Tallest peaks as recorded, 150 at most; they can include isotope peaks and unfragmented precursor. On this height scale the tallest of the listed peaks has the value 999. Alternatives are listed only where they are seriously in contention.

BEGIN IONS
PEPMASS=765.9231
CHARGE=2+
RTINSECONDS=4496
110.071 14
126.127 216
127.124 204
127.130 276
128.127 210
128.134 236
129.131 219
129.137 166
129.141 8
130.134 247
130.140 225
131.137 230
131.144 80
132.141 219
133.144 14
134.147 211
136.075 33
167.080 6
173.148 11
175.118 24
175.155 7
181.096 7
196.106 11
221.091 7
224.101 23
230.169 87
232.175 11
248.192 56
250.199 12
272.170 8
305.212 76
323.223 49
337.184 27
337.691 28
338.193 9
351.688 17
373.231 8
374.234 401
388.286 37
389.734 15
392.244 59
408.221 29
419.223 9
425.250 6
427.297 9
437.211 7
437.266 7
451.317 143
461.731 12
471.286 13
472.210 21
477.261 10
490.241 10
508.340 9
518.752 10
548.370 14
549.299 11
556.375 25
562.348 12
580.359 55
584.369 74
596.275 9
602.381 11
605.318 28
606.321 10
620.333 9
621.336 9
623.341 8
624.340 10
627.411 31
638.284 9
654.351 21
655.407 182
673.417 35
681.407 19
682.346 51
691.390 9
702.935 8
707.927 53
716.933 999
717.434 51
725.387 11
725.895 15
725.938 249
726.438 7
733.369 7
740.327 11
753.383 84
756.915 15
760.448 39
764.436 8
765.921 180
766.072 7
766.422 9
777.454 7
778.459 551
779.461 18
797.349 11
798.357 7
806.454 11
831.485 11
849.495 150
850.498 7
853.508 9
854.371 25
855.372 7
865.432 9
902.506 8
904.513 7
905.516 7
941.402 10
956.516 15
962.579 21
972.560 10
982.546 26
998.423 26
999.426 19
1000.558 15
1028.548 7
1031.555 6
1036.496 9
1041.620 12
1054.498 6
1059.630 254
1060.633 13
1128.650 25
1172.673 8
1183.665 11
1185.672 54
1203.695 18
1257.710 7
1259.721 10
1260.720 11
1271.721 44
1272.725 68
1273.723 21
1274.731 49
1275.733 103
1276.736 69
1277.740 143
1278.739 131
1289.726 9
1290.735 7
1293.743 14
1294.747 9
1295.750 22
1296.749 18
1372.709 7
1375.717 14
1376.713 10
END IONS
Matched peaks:
y1 +K(+304.21): 451.32
y2 +E: 580.36
y3 +T: 681.41
y4 +P: 778.46
y4++: 389.73
y5 +A: 849.50
y5++: 425.25
y6 +L: 962.58
y7 +P: 1059.63
b1 +(+304.21)-S(+79.97): 472.21
b3 +PL: 682.35
b4 +A: 753.38
y2-H2O: 562.35
y4-H2O: 760.45
y5-H2O: 831.49
y7-H2O: 1041.62
b2-H3PO4: 471.29
b3-H3PO4: 584.37
b4-H3PO4: 655.41
b6-H3PO4: 853.51
b7-H3PO4: 982.55
a3: 654.35
a4: 725.39
parent-H3PO4++: 716.93
parent-H2O++: 756.92
parent++: 765.92
tag ion: 305.21
tag reporter: 126.13
tag reporter: 127.12
tag reporter: 127.13
tag reporter: 128.13
tag reporter: 128.13
tag reporter: 129.13
tag reporter: 129.14
tag reporter: 129.14
tag reporter: 130.13
tag reporter: 130.14
tag reporter: 131.14
tag reporter: 131.14
tag reporter: 132.14
tag reporter: 133.14
tag reporter: 134.15
parent-H3PO4++ iso1: 717.43
parent++ iso1: 766.42
y4 iso1: 779.46
y5 iso1: 850.50
y7 iso1: 1060.63
Likeliest peptide: (+304.21)-S(+79.97)PLAPTEK(+304.21)
Confidence: 0.99
Modified residues: a TMTpro tag on the N-terminus, phosphorylation on S1 and a TMTpro tag on K8; Calculated mass: 1529.8352 Da; Error: -2.3 ppm; Matched intensity: 68%; Measured neutral mass: 1529.832 Da

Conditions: Conditions of this sample: fraction: 5. For digestion, trypsin was used. Fragmentation technique: HCD.